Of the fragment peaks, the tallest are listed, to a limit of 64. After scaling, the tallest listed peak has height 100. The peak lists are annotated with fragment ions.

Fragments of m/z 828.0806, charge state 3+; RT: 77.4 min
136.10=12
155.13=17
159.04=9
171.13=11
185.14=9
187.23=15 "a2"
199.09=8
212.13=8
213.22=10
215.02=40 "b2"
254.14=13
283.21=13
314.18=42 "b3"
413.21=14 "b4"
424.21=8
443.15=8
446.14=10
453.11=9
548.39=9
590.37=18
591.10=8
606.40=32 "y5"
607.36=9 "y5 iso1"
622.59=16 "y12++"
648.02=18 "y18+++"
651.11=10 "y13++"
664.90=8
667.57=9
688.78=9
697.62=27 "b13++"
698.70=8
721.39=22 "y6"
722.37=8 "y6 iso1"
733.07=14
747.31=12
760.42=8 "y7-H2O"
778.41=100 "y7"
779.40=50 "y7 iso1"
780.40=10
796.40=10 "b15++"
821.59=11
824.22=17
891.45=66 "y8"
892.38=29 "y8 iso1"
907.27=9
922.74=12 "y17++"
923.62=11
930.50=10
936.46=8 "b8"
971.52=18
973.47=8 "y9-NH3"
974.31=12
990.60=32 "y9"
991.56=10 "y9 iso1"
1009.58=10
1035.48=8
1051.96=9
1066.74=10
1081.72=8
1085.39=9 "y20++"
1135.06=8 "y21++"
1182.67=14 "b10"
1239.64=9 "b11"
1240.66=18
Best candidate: DVVVEPHC(cam)VFGPGVVIGDGC(cam)TIR
Est. probability: 99%
Calculated monoisotopic mass: 2481.2145 Da | Mass error: +2.2 ppm | Intensity explained: 61% | Bonds covered: 14 of 22 | Observed mass: 2481.220 Da

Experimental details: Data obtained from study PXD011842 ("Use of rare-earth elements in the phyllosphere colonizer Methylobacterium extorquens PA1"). The specimen is from Methylorubrum extorquens PA1. Conditions of this sample: strain: PA1; material: bacterial cells. Protease: trypsin. Instrument = Orbitrap Fusion; fragmentation = HCD. Fragment tolerance: 0.5 m/z.